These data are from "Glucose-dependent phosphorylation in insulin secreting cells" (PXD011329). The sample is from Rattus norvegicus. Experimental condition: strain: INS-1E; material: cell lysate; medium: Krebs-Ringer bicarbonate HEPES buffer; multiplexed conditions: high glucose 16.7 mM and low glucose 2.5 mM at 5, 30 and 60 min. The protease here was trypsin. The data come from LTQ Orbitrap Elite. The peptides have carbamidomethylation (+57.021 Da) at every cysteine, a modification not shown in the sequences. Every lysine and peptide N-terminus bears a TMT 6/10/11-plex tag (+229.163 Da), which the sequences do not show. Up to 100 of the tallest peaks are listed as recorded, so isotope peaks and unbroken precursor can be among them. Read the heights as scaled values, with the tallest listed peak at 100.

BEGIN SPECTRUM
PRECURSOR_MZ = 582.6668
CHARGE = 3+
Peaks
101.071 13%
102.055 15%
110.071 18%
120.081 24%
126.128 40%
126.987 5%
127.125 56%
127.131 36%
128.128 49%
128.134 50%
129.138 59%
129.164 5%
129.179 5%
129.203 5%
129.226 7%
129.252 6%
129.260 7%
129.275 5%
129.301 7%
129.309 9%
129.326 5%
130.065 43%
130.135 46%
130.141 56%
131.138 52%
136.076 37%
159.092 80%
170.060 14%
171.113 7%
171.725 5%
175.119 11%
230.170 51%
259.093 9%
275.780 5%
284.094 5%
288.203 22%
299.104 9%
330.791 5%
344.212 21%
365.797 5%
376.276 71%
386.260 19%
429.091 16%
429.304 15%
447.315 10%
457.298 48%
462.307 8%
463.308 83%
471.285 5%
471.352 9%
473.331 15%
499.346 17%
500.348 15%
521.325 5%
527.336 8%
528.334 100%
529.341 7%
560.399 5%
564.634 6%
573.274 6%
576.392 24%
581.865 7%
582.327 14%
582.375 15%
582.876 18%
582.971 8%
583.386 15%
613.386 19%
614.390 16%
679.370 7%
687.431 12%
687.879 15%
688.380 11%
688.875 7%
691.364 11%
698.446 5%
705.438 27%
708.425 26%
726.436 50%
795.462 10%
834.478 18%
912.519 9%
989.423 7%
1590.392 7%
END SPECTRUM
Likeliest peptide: NLAPTWEELSK
Probability correct: 99%
PTMs: only the fixed ones; Elemental formula: C74[13C]8H130N16[15N]2O23; Calculated monoisotopic mass: 1744.9765 Da; Mass error: +1.2 ppm; Source protein: protein disulfide-isomerase (Txndc5, A0ABK0M279); Species: Rattus norvegicus
Ion assignments:
b3	528.334
y2	463.308
immonium W	159.092
y1	376.276
tag reporter	129.138
tag reporter	130.141
tag reporter	127.125
tag reporter	131.138
tag ion	230.170
b5	726.436
tag reporter	128.134
tag reporter	128.128
b2	457.298
tag reporter	130.135
tag reporter	126.128
tag reporter	127.131
y4	705.438
b5-H2O	708.425
y3	576.392
b1	344.212
y5	834.478
a2	429.304
immonium E	102.055
y4-H2O	687.431
b6	912.519
int. EE	259.093
b3 isotope	529.341